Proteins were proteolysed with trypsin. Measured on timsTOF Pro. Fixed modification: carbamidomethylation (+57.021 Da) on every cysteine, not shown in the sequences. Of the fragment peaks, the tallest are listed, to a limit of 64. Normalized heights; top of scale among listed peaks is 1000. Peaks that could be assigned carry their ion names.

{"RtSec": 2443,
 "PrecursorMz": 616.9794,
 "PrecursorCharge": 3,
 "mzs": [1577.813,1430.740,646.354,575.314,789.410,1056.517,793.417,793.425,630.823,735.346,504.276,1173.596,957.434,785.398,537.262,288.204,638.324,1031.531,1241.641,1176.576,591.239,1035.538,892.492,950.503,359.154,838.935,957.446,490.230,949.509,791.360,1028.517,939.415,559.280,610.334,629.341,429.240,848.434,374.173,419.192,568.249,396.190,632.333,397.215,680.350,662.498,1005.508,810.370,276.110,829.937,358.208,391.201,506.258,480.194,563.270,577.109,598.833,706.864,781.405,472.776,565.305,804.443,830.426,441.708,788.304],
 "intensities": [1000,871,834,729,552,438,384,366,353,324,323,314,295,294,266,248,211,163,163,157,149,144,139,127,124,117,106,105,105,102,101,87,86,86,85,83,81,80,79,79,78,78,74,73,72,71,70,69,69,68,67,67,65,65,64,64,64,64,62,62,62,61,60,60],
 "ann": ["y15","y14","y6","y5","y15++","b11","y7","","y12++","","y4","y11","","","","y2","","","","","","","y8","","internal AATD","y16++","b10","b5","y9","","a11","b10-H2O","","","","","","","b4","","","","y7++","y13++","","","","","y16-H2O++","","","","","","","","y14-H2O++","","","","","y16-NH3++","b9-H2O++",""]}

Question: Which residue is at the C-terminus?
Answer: Arginine (R).

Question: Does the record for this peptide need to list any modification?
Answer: None.

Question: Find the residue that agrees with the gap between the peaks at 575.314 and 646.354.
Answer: Subtraction gives 71.040, which matches the residue mass of alanine (A) (71.037).

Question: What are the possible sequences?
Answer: GDVFAVSHSGVFAATDLR
Confidence: 99%

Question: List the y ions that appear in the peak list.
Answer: y2, y4, y5, y6, y7, y8, y9, y11, y12, y13, y14, y15 and y16.

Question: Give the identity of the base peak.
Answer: The identity of the m/z 1577.813 peak is y15: the last 15 residues (FAVSHSGVFAATDLR), charge 1+.

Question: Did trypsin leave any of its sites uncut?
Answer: Missed sites: 0.